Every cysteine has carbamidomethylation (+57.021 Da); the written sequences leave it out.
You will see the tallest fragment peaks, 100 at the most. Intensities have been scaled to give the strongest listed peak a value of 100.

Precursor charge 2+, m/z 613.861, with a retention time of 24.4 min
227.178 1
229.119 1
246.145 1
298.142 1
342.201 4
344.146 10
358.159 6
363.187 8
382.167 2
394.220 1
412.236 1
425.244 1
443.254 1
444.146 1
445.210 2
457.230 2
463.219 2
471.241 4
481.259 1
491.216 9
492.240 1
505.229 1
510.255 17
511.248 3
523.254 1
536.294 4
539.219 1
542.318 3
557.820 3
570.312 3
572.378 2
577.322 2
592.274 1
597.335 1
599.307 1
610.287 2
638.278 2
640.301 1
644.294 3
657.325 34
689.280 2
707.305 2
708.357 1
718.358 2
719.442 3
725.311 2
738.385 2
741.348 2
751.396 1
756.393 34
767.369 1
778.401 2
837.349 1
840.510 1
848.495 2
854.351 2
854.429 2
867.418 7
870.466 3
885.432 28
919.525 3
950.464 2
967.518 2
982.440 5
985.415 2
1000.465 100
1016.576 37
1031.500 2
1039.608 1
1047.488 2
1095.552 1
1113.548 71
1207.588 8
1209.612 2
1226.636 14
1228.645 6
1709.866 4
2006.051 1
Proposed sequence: LPPAEFAQLIK (confidence 90%)
Molecular formula: C59H95N13O15 | Monoisotopic mass: 1225.7071 Da | Share of listed intensity explained: 10% | Bond coverage: 7 of 10 | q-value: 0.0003 | Protein's organism: Mus musculus | Order not shown by the fragments: L1-P2, A7-Q8, I10-K11
Assignments: y5 (572.378), y6 (719.442), y7 (848.495), y8 (919.525), y9 (1016.576), b8 (854.429), b9 (967.518)

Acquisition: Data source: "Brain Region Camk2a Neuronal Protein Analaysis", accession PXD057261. Sample source (organism): Mus musculus. Digestion enzyme: trypsin. Instrument of acquisition: timsTOF Pro.